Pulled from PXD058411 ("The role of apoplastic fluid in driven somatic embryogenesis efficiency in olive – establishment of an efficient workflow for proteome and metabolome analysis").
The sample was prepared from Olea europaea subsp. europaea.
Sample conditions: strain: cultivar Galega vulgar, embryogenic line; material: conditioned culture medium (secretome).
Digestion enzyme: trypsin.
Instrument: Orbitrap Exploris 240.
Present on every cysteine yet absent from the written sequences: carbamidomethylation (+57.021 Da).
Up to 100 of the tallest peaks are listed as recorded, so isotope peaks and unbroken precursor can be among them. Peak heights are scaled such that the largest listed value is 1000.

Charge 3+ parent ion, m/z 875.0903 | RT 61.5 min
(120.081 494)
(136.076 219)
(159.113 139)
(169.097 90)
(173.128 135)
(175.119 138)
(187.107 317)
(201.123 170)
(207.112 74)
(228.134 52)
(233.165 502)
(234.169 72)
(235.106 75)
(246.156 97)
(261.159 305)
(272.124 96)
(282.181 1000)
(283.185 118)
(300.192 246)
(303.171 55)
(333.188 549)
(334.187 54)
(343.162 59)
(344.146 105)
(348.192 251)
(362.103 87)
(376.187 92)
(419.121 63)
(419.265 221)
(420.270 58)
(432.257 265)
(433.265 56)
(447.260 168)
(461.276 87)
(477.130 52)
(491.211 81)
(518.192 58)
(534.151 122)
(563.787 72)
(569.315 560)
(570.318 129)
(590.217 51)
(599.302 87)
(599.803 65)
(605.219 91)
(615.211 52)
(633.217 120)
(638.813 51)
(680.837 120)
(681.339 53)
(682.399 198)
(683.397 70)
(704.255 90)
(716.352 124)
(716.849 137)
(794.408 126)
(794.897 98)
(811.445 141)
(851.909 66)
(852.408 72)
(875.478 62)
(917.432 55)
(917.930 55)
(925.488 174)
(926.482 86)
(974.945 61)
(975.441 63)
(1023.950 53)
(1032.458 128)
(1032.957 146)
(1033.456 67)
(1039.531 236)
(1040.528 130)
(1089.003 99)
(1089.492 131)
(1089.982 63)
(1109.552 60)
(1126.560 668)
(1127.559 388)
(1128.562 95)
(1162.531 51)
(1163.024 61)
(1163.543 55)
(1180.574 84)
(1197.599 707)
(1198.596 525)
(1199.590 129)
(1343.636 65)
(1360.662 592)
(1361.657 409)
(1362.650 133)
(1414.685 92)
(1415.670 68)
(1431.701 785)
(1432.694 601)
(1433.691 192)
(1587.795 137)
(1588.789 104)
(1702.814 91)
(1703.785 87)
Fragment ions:
immonium F 120.081
immonium Y 136.076
a2 159.113
b2-H2O 169.097
internal-SL-CO 173.128
y1 175.119
b2 187.107
internal-SL 201.123
internal-AY-CO 207.112
internal-GVA 228.134
internal-LF-CO 233.165
internal-LF-CO isotope 234.169
internal-AY 235.106
y2 246.156
internal-LF 261.159
internal-DGV 272.124
b3-H2O 282.181
b3-H2O isotope 283.185
b3 300.192
y3 333.188
internal-DGVA 343.162
internal-IDD 344.146
internal-SLF 348.192
internal-DDM 362.103
internal-FID 376.187
internal-DMDG 419.121
a4 419.265
a4 isotope 420.270
y4 432.257
b4 447.260
internal-SLFI 461.276
internal-DDMD 477.130
internal-FIDD 491.211
y10 2+ 563.787
y5 569.315
y5 isotope 570.318
y11 2+ 599.302
y11 2+ isotope 599.803
y12 2+ 680.837
y12 2+ isotope 681.339
y6 682.399
y6 isotope 683.397
y13 2+ 716.352
y13 2+ isotope 716.849
y7 811.445
y16 2+ 851.909
y16 2+ isotope 852.408
y17 2+ 917.432
y17 2+ isotope 917.930
y8 925.488
y18 2+ 974.945
y18 2+ isotope 975.441
y19-NH3 2+ 1023.950
y19 2+ 1032.458
y19 2+ isotope 1032.957
y19 2+ 2nd isotope 1033.456
y9 1039.531
y9 isotope 1040.528
y20 2+ 1089.003
y10 1126.560
y10 isotope 1127.559
y10 2nd isotope 1128.562
y21 2+ 1162.531
y21 2+ isotope 1163.024
y11-NH3 1180.574
y11 1197.599
y11 isotope 1198.596
y11 2nd isotope 1199.590
y12-NH3 1343.636
y12 1360.662
y12 isotope 1361.657
y12 2nd isotope 1362.650
y13-NH3 1414.685
y13 1431.701
y13 isotope 1432.694
y13 2nd isotope 1433.691
y15 1587.795
y15 isotope 1588.789
y16 1702.814
Ranking: {"VSLFIDDMDGVAYASNNEIHVSAR": "secure"}
Modified residues: none; Elemental formula: C113H175N31O39S; Theoretical neutral mass: 2622.2384 Da; Bonds covered: 21 of 23; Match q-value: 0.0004; Precursor neutral mass: 2622.249 Da